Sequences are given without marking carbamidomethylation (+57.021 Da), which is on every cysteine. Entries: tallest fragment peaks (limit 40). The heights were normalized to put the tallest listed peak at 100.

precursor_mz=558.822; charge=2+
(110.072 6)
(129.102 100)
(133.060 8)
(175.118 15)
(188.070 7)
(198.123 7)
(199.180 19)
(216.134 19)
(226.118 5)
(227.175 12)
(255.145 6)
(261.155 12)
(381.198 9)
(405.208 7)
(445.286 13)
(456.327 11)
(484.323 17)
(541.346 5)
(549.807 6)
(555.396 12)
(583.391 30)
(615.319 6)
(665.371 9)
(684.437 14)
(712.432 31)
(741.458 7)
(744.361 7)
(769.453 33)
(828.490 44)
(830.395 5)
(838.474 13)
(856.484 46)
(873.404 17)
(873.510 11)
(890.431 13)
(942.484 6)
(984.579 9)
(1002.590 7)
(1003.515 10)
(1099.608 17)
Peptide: RTIIVEGSKN
Est. probability: 99%
Modifications: none; Elemental formula: C47H85N15O16; Share of listed intensity explained: 46%; Cleavages seen: 6 of 9; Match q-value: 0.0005; From protein: peptidylprolyl isomerase (fkb-6, O45418); Protein positions: 135-144; Taxon: Caenorhabditis elegans; Observed mass: 1115.629 Da; Residues whose order the peaks leave open: R1-I4
Annotated peaks:
133.060 y(1)
261.155 y(2)
405.208 y(4)
456.327 a(4)
484.323 b(4)
555.396 a(5)
583.391 b(5)
684.437 a(6)
712.432 b(6)
741.458 a(7)
769.453 b(7)
828.490 a(8)
838.474 b(8)-H2O
856.484 b(8)
984.579 b(9)

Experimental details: The biological material was derived from Caenorhabditis elegans. Sample details: strain: syp-4::ha(ie29); gfp::cosa-1(meIs8); genotype: HA-tagged SYP-4, GFP-tagged COSA-1; material: meiotic nuclei from germline; time: young adult (48 hours after L1); medium: peptone-enriched nematode growth medium with E. coli OP50; treatment: bait: anti-HA antibody (SYP-4::HA); extract: anti-HA immunoprecipitation, in-gel digestion. Proteolytic enzyme: chymotrypsin.